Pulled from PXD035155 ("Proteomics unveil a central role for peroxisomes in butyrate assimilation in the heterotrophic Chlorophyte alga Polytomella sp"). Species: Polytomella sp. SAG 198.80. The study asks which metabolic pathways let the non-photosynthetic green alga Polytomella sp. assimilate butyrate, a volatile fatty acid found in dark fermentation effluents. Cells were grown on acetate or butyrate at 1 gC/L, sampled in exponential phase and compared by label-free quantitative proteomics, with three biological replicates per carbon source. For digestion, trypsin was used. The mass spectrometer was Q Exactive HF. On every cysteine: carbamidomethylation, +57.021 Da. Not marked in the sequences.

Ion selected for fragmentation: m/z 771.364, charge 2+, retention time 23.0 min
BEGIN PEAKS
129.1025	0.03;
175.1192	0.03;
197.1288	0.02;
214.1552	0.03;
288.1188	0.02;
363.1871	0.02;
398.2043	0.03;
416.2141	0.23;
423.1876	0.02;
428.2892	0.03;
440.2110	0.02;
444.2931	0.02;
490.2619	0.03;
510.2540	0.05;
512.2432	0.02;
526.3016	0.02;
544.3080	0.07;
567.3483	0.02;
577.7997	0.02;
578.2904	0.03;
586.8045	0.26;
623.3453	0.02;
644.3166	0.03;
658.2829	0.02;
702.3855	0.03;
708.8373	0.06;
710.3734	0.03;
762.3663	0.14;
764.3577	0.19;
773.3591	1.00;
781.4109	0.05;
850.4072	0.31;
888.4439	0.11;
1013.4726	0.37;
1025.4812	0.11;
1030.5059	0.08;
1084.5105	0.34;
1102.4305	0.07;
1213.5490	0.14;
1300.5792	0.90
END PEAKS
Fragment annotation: 175.1192 y1 +R, 490.2619 y4 +SVE, 850.4072 y7 +SCL, 1013.4726 y8 +Y, 1084.5105 y9 +A, 1213.5490 y10 +E, 1300.5792 y11 +S, 440.2110 b4-H2O, 214.1552 a2, 762.3663 prec-H2O^2, 288.1188 internal-SEA
Peptide matches:
1) QLSEAYSCLSVER (very high)
Mods: only the fixed ones
Molecular formula: C64H104N18O24S
Monoisotopic mass: 1540.7192 Da
Share of listed intensity explained: 47%
Bond coverage: 7 of 12
Observed mass: 1540.713 Da
Residues whose order the peaks leave open: Q1-L2, S7-L9, S10-E12